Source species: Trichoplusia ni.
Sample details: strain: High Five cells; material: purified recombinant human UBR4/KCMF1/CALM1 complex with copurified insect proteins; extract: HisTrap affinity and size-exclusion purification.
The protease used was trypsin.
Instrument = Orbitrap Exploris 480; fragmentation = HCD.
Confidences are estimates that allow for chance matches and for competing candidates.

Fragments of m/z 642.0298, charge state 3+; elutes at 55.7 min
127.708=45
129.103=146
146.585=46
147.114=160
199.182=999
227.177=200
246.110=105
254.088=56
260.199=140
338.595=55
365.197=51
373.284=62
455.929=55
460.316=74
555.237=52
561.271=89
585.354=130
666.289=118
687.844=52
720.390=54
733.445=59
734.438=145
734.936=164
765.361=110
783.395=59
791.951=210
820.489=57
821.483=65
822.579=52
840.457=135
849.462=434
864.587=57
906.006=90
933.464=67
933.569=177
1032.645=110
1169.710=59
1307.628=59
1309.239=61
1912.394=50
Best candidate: LIDN[Deamidated]GLGAHVLSSSVSLLK 98%
Modifications: deamidation on N4 | Calculated monoisotopic mass: 1923.0677 Da | Precursor mass error: -0.1 ppm | Bonds covered: 13 of 18 | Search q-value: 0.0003 | Protein: SWI/SNF-related matrix-associated actin-dependent regulator of chromatin subfamily B member 1-A isoform X1 (LOC113503098, A0A7E5WKR5) | Measured neutral mass: 1923.068 Da | Order not shown by the fragments: G5-A8, S13-V15
Labelled peaks: 129.103: y1-H2O, 147.114: y1, 199.182: a2, 227.177: b2, 260.199: y2, 365.197: int. GAHV, 373.284: y3, 460.316: y4, 585.354: y11^2+, 733.445: y7, 734.438: y15^2+, 734.936: y15^2+ M+1, 791.951: y16^2+, 820.489: y8, 840.457: y17-H2O^2+, 849.462: y17^2+, 906.006: y18^2+, 933.569: y9, 1032.645: y10